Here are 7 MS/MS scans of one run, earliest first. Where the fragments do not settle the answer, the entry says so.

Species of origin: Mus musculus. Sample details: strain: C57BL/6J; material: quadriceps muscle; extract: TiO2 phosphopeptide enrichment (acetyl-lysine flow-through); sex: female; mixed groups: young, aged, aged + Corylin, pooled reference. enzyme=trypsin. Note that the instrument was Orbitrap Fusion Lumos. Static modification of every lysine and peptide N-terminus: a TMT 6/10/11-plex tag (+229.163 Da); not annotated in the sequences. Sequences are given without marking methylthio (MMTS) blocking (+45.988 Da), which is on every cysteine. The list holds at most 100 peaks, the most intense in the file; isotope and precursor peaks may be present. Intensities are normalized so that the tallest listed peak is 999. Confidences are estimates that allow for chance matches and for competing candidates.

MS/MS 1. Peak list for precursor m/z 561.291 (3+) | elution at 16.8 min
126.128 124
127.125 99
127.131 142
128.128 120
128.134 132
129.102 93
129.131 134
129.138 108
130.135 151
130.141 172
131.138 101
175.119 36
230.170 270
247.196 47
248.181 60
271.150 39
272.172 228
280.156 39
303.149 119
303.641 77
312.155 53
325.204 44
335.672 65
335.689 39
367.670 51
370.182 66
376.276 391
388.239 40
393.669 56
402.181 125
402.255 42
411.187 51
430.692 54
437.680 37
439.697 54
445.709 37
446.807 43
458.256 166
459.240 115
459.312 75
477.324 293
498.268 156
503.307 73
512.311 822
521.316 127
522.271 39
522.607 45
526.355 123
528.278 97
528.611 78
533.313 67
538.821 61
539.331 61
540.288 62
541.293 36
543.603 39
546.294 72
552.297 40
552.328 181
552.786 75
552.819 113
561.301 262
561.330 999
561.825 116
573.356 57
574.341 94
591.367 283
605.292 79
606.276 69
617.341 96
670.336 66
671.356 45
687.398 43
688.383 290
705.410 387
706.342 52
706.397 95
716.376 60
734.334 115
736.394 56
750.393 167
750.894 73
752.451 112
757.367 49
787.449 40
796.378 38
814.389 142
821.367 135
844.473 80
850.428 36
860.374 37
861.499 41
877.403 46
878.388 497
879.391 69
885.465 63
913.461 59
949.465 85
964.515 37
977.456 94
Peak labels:
376.28 y1 +K
477.32 y2 +T
591.37 y3 +N
705.41 y4 +N
861.50 y6 +GV
459.24 b2 +N(deam)N
606.28 b3 +M(ox)
734.33 b4 +Q
821.37 b5 +S
878.39 b6 +G
977.46 b7 +V
459.31 y2-18
573.36 y3-18
574.34 y3-17
687.40 y4-18
688.38 y4-17
787.45 y5-17
844.47 y6-17
670.34 b4-64
757.37 b5-64
814.39 b6-64
860.37 b6-18
913.46 b7-64
706.34 a4
949.47 a7
230.17 whole tag
126.13 reporter ion
127.13 reporter ion
127.13 reporter ion
128.13 reporter ion
128.13 reporter ion
129.13 reporter ion
129.14 reporter ion
130.14 reporter ion
130.14 reporter ion
131.14 reporter ion
879.39 b6 M+1
Potential peptides: {"N(deam)NM(ox)QSGVNNTK": "very low, 35%", "NN(deam)M(ox)QSGVNNTK": "very low, 35%", "NNM(ox)Q(deam)SGVNNTK": "very low, 25%"}
Positional isomers that this scan does not fully resolve.

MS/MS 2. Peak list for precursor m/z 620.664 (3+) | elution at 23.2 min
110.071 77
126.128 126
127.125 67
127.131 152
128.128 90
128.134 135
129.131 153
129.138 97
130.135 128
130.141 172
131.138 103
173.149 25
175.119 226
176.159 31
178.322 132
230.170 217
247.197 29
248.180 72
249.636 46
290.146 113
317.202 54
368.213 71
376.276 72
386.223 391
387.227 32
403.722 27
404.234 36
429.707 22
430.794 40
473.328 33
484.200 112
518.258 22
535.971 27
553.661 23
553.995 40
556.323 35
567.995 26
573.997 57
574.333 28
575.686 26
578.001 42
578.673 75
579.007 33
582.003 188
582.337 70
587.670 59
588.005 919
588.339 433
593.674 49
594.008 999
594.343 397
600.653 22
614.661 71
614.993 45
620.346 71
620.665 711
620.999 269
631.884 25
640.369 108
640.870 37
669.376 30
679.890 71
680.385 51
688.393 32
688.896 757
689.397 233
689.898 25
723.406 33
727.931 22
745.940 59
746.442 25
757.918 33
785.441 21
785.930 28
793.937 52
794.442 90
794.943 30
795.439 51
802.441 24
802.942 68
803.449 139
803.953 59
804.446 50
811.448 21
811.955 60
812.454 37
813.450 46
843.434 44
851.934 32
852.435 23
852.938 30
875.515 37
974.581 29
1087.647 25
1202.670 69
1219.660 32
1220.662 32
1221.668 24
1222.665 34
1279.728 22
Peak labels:
175.12 y1 +R
290.15 y2 +D
518.26 y4 +VE
875.52 y5 +K
974.58 y6 +V
556.32 y7(2+) +H
1279.73 y9 +PA
640.37 y9(2+)
688.90 y10(2+) +P
317.20 b1 +S
484.20 b2 +S(ph)
785.93 b10(2+)
843.43 b11(2+) +D
679.89 y10-18(2+)
723.41 y11-98(2+)
386.22 b2-98
794.44 b11-98(2+)
588.01 precursor-98(3+)
614.66 precursor-18(3+)
620.67 precursor(3+)
110.07 H immonium
230.17 whole tag
126.13 reporter ion
127.13 reporter ion
127.13 reporter ion
128.13 reporter ion
128.13 reporter ion
129.13 reporter ion
129.14 reporter ion
130.14 reporter ion
130.14 reporter ion
131.14 reporter ion
387.23 b2-98 M+1
588.34 precursor-98(3+) M+1
614.99 precursor-18(3+) M+1
621.00 precursor(3+) M+1
640.87 y9(2+) M+1
689.40 y10(2+) M+1
689.90 y10(2+) M+2
794.94 b11-98(2+) M+1
795.44 b11-98(2+) M+2
Potential peptides: {"SS(ph)PPAHVKVEDR": "high, 99%"}
Elemental formula: C72[13C]8H133N20[15N]2O26P | Backbone bonds with an ion: 9 of 11 | Order not shown by the fragments: P4-A5, V9-E10

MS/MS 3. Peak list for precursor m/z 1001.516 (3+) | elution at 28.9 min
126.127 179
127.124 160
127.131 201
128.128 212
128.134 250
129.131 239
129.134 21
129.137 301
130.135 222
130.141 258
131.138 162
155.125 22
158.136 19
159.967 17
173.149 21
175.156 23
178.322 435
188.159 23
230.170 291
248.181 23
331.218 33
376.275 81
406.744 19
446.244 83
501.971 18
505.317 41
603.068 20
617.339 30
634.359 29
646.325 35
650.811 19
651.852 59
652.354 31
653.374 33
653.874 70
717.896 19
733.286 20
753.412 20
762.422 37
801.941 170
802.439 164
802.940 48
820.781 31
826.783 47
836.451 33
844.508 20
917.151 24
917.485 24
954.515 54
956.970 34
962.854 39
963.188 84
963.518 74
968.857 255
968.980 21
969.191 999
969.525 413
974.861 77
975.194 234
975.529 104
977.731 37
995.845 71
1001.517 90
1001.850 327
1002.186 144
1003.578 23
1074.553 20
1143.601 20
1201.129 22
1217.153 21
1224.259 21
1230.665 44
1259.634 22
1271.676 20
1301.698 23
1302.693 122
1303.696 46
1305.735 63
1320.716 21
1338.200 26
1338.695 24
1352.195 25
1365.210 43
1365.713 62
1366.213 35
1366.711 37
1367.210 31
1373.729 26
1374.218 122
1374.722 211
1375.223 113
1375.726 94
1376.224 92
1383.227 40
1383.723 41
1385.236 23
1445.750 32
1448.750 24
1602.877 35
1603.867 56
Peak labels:
376.28 y1 +K
505.32 y2 +E
634.36 y3 +E
762.42 y4 +Q
1305.74 y7 +GKE
653.37 y7(2+)
717.90 y8(2+) +E
753.41 y9(2+) +A
1602.88 y10 +P
801.94 y10(2+)
331.22 b1 +T
446.24 b2 +D
646.33 b4 +AQ(deam)
1003.58 b5 +K
617.34 y3-17
836.45 y11-18(2+)
1302.69 b8-98
651.85 b8-98(2+)
968.86 precursor-98(3+)
995.85 precursor-17(3+)
1001.52 precursor(3+)
230.17 whole tag
126.13 reporter ion
127.12 reporter ion
127.13 reporter ion
128.13 reporter ion
128.13 reporter ion
129.13 reporter ion
129.13 reporter ion
129.14 reporter ion
130.14 reporter ion
130.14 reporter ion
131.14 reporter ion
652.35 b8-98(2+) M+1
802.44 y10(2+) M+1
802.94 y10(2+) M+2
1303.70 b8-98 M+1
1603.87 y10 M+1
Potential peptides: {"TDAQ(deam)KT(ph)ESPAEGKEQEEK": "fairly high, 90%"}
Elemental formula: C113[13C]16H213N26[15N]4O48P | Backbone bonds with an ion: 12 of 17 | Order not shown by the fragments: A3-Q4, T6-S8, G12-E14

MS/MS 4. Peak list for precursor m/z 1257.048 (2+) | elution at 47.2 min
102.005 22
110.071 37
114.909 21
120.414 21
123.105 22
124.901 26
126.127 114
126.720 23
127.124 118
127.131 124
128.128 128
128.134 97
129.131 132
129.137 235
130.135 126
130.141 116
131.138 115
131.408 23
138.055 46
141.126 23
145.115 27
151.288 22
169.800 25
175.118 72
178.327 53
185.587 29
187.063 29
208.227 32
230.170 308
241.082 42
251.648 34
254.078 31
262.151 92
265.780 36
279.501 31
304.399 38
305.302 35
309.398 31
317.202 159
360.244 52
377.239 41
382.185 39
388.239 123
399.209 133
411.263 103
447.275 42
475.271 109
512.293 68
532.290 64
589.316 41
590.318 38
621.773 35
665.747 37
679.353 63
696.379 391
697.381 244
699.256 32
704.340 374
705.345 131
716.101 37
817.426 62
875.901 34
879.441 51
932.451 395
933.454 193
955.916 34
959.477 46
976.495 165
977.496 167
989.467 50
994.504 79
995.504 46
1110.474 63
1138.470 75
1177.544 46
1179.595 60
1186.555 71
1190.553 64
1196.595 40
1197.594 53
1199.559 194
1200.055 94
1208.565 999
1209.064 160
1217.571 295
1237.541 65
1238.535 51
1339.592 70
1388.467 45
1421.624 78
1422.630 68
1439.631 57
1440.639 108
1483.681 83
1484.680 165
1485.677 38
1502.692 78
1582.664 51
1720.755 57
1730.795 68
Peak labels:
175.12 y1 +R
262.15 y2 +S
399.21 y3 +H
512.29 y4 +L
696.38 y6 +PS
994.50 y9 +PNS
317.20 b1 +S
388.24 b2 +A
475.27 b3 +S
532.29 b4 +G
589.32 b5 +G
704.34 b6 +D
817.43 b7 +L
932.45 b8 +N(deam)
989.47 b9 +G
1138.47 b10 +C
1237.54 b11 +V
382.19 y3-17
679.35 y6-17
879.44 y8-18
976.50 y9-18
1483.68 y14-98
1421.62 b13-98
360.24 a2
447.28 a3
1110.47 a10
110.07 H immonium
230.17 whole tag
126.13 reporter ion
127.12 reporter ion
127.13 reporter ion
128.13 reporter ion
128.13 reporter ion
129.13 reporter ion
129.14 reporter ion
130.14 reporter ion
130.14 reporter ion
131.14 reporter ion
697.38 y6 M+1
705.35 b6 M+1
933.45 b8 M+1
977.50 y9-18 M+1
995.50 y9 M+1
1238.54 b11 M+1
1422.63 b13-98 M+1
Potential peptides: {"SASGGDLN(deam)GCVT(ph)TPNSPSLHSR": "fairly high, 90%"}
Elemental formula: C95[13C]4H163N29[15N]O40PS2 | Backbone bonds with an ion: 17 of 21 | Order not shown by the fragments: T12-T13, P14-S16, P17-S18

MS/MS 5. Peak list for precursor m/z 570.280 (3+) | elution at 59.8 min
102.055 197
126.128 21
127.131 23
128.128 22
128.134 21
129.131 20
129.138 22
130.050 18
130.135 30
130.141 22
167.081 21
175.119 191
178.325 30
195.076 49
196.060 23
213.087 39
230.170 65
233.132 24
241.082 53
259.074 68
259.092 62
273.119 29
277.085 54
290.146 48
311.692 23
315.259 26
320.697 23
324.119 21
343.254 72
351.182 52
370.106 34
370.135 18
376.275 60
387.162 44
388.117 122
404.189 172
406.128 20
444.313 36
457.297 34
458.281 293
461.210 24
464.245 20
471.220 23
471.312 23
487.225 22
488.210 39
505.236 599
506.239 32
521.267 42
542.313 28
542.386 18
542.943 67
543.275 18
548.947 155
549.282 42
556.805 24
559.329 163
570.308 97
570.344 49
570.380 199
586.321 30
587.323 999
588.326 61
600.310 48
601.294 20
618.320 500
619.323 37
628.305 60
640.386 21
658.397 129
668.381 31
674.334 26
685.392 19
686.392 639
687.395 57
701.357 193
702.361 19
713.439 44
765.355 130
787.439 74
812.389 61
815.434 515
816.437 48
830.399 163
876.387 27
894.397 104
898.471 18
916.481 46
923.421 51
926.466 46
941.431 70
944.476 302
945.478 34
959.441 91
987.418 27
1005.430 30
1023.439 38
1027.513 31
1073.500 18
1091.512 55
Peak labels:
175.12 y1 +R
290.15 y2 +N(deam)
404.19 y3 +N
505.24 y4 +T
618.32 y5 +L
765.36 y6 +M(ox)
894.40 y7 +E
1023.44 y8 +E
343.25 b1 +I
458.28 b2 +D
587.32 b3 +E
686.39 b4 +V
815.43 b5 +E
944.48 b6 +E
1091.51 b7 +M(ox)
273.12 y2-17
387.16 y3-17
487.23 y4-18
488.21 y4-17
600.31 y5-18
601.29 y5-17
701.36 y6-64
830.40 y7-64
876.39 y7-18
959.44 y8-64
1005.43 y8-18
668.38 b4-18
926.47 b6-18
1027.51 b7-64
1073.50 b7-18
315.26 a1
559.33 a3
658.40 a4
787.44 a5
916.48 a6
548.95 precursor-64(3+)
241.08 int EE-18
259.07 int EM(ox)-18
259.09 int EE
277.09 int EM(ox)
388.12 int EEM(ox)-18
406.13 int EEM(ox)
102.06 E immonium
230.17 whole tag
126.13 reporter ion
127.13 reporter ion
128.13 reporter ion
128.13 reporter ion
129.13 reporter ion
129.14 reporter ion
130.14 reporter ion
130.14 reporter ion
506.24 y4 M+1
549.28 precursor-64(3+) M+1
588.33 b3 M+1
619.32 y5 M+1
687.40 b4 M+1
702.36 y6-64 M+1
816.44 b5 M+1
945.48 b6 M+1
Potential peptides: {"IDEVEEM(ox)LTNN(deam)R": "high, 99%"}
Elemental formula: C67[13C]4H118N17[15N]O28S | Backbone bonds with an ion: 11 of 11 | Order not shown by the fragments: none

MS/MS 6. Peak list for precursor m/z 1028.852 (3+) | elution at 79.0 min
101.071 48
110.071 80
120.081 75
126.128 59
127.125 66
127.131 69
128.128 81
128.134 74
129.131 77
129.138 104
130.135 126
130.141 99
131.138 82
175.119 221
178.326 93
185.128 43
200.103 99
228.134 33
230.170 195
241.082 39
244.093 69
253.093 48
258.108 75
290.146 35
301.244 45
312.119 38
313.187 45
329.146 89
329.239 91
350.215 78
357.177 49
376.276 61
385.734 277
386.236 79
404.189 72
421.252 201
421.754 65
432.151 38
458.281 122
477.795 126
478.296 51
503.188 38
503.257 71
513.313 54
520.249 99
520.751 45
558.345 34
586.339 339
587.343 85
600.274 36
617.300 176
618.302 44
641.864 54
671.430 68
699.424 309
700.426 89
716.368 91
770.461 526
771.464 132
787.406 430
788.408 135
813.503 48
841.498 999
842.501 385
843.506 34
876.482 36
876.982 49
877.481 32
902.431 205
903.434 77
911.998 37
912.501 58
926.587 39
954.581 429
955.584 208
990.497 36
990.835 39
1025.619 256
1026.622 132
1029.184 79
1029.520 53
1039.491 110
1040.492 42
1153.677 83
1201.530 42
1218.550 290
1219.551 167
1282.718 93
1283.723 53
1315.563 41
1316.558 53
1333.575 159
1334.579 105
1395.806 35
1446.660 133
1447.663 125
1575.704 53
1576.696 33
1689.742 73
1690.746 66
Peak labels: -
Potential peptides: no reliable match

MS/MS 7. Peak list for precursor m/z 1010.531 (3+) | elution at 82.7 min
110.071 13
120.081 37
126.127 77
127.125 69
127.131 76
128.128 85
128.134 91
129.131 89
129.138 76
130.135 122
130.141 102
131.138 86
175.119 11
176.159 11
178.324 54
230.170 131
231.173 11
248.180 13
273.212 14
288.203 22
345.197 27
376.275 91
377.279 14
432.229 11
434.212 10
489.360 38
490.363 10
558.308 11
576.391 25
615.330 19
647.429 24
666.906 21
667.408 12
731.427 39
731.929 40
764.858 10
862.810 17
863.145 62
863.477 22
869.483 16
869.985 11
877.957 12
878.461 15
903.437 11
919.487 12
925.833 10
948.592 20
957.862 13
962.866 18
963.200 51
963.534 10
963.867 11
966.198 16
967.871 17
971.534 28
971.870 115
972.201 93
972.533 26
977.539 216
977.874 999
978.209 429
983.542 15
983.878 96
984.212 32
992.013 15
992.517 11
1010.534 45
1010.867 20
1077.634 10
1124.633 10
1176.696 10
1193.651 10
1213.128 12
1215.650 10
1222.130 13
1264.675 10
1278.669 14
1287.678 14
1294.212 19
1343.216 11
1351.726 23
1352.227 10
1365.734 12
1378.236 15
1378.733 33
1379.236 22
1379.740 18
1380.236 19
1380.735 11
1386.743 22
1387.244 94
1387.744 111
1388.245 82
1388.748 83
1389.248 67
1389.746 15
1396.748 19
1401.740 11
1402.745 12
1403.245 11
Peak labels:
376.28 y1 +K
489.36 y2 +L
576.39 y3 +S
647.43 y4 +A
948.59 y7 +TTV
1077.63 y8 +E
1176.70 y9 +V
666.91 y10(2+) +R
731.43 y11(2+) +E
869.48 y13(2+) +FE
345.20 b1 +N(deam)
1193.65 b7-98
877.96 b11-98(2+)
992.01 b13-98(2+)
977.54 precursor-98(3+)
120.08 F immonium
230.17 whole tag
126.13 reporter ion
127.13 reporter ion
127.13 reporter ion
128.13 reporter ion
128.13 reporter ion
129.13 reporter ion
129.14 reporter ion
130.14 reporter ion
130.14 reporter ion
131.14 reporter ion
231.17 whole tag M+1
377.28 y1 M+1
490.36 y2 M+1
667.41 y10(2+) M+1
731.93 y11(2+) M+1
869.99 y13(2+) M+1
878.46 b11-98(2+) M+1
977.87 precursor-98(3+) M+1
978.21 precursor-98(3+) M+2
992.52 b13-98(2+) M+1
Potential peptides: {"N(deam)S(ph)STFKSFEERVETTVASLK as its M+1 isotope": "fairly high, 90%"}
Elemental formula: C122[13C]12H218N28[15N]3O45P | Backbone bonds with an ion: 11 of 19 | Order not shown by the fragments: S2-S7, F8-E9, T14-V16